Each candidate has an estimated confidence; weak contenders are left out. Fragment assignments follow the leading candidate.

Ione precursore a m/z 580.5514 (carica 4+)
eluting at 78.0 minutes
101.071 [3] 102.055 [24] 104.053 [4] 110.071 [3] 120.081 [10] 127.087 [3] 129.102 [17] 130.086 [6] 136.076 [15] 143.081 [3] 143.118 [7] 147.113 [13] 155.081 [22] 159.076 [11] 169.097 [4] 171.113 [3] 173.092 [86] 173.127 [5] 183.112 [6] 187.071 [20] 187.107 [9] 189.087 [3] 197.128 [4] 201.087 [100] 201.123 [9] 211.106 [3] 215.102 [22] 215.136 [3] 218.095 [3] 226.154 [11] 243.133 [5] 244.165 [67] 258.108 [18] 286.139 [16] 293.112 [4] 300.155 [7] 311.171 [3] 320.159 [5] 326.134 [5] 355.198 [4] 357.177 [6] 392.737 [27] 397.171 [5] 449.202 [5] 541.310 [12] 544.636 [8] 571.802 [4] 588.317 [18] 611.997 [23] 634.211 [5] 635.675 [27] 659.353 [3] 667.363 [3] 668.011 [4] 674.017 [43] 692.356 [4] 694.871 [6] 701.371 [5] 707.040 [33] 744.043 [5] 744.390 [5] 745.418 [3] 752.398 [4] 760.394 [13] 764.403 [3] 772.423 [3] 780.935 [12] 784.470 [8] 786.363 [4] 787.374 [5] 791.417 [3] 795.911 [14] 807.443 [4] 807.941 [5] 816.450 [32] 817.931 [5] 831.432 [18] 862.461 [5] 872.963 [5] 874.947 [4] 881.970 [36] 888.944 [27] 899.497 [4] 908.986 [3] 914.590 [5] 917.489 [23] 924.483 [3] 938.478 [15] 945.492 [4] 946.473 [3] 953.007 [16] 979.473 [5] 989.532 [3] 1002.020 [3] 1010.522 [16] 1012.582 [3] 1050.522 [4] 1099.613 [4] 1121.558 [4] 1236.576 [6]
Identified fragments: {"102.055": "immonium E", "104.053": "immonium M", "110.071": "immonium H", "129.102": "y1-H2O", "130.086": "y1-NH3", "143.081": "internal-AA", "147.113": "y1", "159.076": "internal-DA-CO", "173.092": "a2", "173.127": "internal-SI-CO", "183.112": "internal-SI-H2O", "187.071": "internal-DA", "187.107": "y3 2+", "201.087": "b2", "201.123": "internal-SI", "215.102": "internal-VD", "226.154": "y2-H2O", "244.165": "y2", "258.108": "internal-DAA", "286.139": "internal-VDA", "300.155": "b3", "355.198": "y3-H2O", "357.177": "internal-VDAA", "392.737": "y7 2+", "397.171": "b4-H2O", "544.636": "y15 3+", "588.317": "y16 3+", "611.997": "y17 3+", "635.675": "y18 3+", "667.363": "y12 2+", "674.017": "y19 3+", "707.040": "y20 3+", "745.418": "y13 2+", "772.423": "y14-NH3 2+", "780.935": "y14 2+", "784.470": "y7", "807.443": "y15-H2O 2+", "807.941": "y15-NH3 2+", "816.450": "y15 2+", "872.963": "y16-H2O 2+", "881.970": "y16 2+", "899.497": "y8", "917.489": "y17 2+", "953.007": "y18 2+", "1010.522": "y19 2+", "1012.582": "y9", "1099.613": "y10"}
Putative peptide: AEVDAAMAARPHSIDGRVVEPK
Est. probability: 0.99
Close rivals: nothing close
Mods: none
Chemical formula: C98H163N31O32S
Theoretical neutral mass: 2318.1801 Da
Cleavages seen: 16 of 21
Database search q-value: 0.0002
Source protein: Heterogeneous nuclear ribonucleoproteins A2/B1 (HNRNPA2B1, P22626)
Residues: 73-94
Protein's organism: Homo sapiens
Specificity: one end was not made by the enzyme
Order not fixed by the main ion series: A1-E2, P11-H12, G16-V19

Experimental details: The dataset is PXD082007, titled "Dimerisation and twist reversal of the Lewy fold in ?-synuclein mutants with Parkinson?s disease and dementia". Organism of origin: Homo sapiens. The sample: material: brain; extract: sarkosyl-insoluble fraction; method: label-free LC-MS/MS, Q Exactive Plus. Proteolysis was carried out with trypsin. Frag. method: HCD.